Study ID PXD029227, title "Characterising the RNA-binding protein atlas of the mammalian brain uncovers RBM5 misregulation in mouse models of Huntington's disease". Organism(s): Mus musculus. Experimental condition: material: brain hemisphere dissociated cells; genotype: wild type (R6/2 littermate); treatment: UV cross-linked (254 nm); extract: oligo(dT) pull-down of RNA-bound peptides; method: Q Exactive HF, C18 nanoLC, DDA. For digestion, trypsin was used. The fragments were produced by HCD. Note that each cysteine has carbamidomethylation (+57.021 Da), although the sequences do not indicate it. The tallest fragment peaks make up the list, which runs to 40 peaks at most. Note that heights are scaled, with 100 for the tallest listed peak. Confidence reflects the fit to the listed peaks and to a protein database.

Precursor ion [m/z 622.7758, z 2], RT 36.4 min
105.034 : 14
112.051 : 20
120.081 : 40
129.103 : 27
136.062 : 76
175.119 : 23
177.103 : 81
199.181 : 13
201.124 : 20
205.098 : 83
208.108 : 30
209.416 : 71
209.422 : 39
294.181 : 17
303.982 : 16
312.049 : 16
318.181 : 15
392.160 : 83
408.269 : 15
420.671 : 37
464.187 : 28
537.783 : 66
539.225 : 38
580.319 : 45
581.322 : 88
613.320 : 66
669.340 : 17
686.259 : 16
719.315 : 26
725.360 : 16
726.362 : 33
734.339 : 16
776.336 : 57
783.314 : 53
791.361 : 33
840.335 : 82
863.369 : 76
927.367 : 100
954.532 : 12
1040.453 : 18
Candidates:
1. GFLSGPM[Oxidation]GSGM[Dioxidation]R: 85%
Calculated mass: 1243.5325 Da; Precursor error: +3.6 ppm; Intensity explained: 54%; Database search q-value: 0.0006; Neutral mass: 1243.537 Da; Residues whose order the peaks leave open: G1-F2, G8-M11
Fragment ions: y1 175.119 | y5 539.225 | y6 686.259 | y7 783.314 | y7++ 392.160 | y8 840.335 | y8++ 420.671 | y9 927.367 | y9++ 464.187 | y10 1040.453 | b2 205.098 | b3 318.181 | y7-CH4SO 719.315 | y8-CH4SO 776.336 | y9-CH4SO 863.369 | a2 177.103 | int. LS 201.124 | immonium F 120.081